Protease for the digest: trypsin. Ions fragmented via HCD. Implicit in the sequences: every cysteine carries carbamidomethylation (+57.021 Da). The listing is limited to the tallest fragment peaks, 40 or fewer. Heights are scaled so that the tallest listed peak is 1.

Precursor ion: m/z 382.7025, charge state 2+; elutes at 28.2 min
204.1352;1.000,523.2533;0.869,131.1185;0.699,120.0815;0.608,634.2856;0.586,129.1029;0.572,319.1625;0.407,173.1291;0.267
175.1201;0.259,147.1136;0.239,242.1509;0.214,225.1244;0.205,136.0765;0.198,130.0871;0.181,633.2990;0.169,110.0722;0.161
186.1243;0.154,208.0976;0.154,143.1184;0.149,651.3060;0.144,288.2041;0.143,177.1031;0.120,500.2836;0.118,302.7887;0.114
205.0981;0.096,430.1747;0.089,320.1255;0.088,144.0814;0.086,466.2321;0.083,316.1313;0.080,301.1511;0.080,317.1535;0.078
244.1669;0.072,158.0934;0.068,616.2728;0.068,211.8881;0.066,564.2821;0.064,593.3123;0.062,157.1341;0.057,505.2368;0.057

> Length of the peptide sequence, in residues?
It has 7 residues.

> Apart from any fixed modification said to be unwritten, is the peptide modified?
No, none.

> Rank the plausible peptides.
LQGFDGK
Estimated confidence: 99%

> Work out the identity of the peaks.
204.14 -> y2; 523.25 -> y5; 120.08 -> immonium F; 634.29 -> y6-17; 129.10 -> y1-18; 319.16 -> y3; 147.11 -> y1; 242.15 -> b2; 225.12 -> b2-17; 130.09 -> y1-17; 633.30 -> y6-18; 186.12 -> y2-18; 651.31 -> y6; 177.10 -> int(GF-28); 205.10 -> int(GF); 320.13 -> int(GFD); 466.23 -> y4; 301.15 -> y3-18; 317.15 -> y6-18^2

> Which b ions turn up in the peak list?
b2.

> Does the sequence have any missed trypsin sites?
No missed cleavages.